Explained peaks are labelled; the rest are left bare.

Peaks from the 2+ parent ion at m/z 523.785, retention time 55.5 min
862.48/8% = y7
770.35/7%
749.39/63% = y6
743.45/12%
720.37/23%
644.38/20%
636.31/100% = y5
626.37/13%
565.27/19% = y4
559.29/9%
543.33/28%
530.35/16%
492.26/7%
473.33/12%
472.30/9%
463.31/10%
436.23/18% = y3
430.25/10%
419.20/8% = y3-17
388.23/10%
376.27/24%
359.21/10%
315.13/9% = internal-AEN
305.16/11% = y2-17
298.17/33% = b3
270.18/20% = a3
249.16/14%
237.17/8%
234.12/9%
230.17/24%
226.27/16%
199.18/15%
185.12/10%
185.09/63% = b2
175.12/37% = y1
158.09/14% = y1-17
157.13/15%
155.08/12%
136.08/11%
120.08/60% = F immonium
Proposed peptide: [+42.0106]-AALIAENFR
Confidence: very high, 99%
Formula: C47H75N13O14
Source protein: Calcium homeostasis modulator protein 2 (CALHM2, Q9HA72)
Organism: Homo sapiens
Measured neutral mass: 1045.555 Da
Stretches of unproven order: A1-A2, N7-F8

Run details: The sample comes from Homo sapiens. Recorded for this sample: strain: SaOS-2; material: osteosarcoma cells; tmt mix: MST4 overexpression and empty vector control, three replicates each. The sample was digested using trypsin. For these measurements the instrument was Orbitrap Fusion and fragmentation was done by HCD.